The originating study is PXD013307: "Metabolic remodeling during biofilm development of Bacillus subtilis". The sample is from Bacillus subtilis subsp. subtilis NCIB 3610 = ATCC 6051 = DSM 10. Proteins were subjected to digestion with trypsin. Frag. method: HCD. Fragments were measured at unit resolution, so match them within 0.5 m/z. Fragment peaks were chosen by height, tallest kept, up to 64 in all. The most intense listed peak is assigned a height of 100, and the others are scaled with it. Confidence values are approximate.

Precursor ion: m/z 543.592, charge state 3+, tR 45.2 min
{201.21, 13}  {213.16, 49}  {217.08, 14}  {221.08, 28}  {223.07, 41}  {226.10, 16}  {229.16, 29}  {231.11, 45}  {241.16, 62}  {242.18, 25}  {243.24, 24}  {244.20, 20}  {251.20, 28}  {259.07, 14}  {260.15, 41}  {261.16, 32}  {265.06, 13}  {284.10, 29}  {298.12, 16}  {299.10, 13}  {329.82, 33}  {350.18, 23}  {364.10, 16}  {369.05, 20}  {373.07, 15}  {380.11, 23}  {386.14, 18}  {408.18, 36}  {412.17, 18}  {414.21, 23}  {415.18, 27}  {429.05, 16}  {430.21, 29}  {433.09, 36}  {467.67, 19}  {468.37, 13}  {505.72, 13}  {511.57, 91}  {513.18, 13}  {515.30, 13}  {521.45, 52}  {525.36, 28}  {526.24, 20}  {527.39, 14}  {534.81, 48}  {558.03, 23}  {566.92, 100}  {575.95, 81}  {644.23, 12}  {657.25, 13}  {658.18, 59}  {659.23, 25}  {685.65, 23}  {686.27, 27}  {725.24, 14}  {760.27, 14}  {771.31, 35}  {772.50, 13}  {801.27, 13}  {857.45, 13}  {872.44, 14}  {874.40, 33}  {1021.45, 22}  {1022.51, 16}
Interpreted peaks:
408.18	y3 +FNK
521.45	y4 +L
658.18	y5 +H
329.82	y5^2+
771.31	y6 +L
386.14	y6^2+
467.67	y7^2+ +Y
1021.45	y8 +S
511.57	y8^2+
575.95	y9^2+ +E
657.25	y10^2+ +Y
686.27	y11^2+ +G
259.07	b2 +EE
298.12	b3-18
231.11	a2
659.23	y5 M+1
772.50	y6 M+1
1022.51	y8 M+1
Rank 1: EEGYESYLHLFNK
Match probability: 0.99
Formula: C75H105N17O24 | Share of listed intensity explained: 35% | Bonds covered: 9 of 12 | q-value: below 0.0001 | Protein match: Peptide methionine sulfoxide reductase MsrB (msrB, P54155) | Location: 131-143